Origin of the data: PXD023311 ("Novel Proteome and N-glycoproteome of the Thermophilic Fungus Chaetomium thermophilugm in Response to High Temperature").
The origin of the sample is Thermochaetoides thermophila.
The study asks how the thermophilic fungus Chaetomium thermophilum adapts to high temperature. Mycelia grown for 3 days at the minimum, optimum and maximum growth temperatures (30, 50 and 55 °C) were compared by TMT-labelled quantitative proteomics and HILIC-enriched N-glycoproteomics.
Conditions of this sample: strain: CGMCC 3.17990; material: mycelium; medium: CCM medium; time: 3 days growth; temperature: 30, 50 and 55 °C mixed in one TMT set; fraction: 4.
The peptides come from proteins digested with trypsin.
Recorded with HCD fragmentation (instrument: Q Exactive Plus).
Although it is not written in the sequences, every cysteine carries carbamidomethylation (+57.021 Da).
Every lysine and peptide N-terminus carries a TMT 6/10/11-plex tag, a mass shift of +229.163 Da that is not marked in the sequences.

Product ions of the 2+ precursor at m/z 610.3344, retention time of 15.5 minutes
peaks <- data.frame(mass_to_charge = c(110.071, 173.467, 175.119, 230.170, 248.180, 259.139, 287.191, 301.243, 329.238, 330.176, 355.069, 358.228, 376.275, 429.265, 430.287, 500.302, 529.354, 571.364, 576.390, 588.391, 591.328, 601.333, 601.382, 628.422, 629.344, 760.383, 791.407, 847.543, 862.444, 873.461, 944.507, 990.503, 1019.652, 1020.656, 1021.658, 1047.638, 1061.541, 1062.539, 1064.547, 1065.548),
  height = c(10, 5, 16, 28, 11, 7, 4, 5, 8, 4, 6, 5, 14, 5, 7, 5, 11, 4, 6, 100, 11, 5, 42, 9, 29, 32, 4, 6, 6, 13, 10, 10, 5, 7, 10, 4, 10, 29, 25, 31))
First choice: GAAAEMIATR, very high, 99%
PTMs: only the fixed ones | Chemical formula: C48[13C]4H91N14[15N]O16S | Calculated monoisotopic mass: 1218.6593 Da | Backbone bonds with an ion: 9 of 9 | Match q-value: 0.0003 | From protein: Uncharacterized protein (CTHT_0062650, G0SE67) | Taxon: Chaetomium thermophilum | Measured neutral mass: 1218.654 Da | Stretches of unproven order: none
Assigned peaks:
mz,ion
760.383,b6+
629.344,b5+
230.170,whole tag
175.119,y1+
873.461,b7+
591.328,y5+
944.507,b8+
259.139,y2-NH3+
862.444,y8+
500.302,b4+
601.333,prec-H2O++
429.265,b3+
358.228,b2+
791.407,y7+
287.191,b1+
330.176,y3-NH3+